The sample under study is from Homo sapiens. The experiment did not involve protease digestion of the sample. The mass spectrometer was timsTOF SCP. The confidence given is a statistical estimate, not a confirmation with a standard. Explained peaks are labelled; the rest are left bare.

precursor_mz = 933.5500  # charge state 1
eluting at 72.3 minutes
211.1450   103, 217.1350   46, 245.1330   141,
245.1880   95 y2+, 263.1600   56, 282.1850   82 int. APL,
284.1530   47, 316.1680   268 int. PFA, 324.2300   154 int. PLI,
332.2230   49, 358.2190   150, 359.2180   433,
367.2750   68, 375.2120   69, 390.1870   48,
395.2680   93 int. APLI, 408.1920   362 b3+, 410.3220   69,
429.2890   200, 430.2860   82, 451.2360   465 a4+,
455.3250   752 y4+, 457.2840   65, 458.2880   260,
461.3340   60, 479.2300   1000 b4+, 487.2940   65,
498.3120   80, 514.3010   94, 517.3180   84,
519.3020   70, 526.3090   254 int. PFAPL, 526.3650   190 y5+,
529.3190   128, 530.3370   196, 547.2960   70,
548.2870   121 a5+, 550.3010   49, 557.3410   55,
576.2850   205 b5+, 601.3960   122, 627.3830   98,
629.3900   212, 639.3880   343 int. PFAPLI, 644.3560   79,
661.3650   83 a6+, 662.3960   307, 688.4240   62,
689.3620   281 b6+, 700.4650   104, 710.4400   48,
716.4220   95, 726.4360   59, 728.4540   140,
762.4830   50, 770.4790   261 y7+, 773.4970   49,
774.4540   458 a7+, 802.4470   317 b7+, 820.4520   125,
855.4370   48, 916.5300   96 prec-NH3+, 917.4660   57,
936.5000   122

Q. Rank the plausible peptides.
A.
* YPFAPLIL | very strong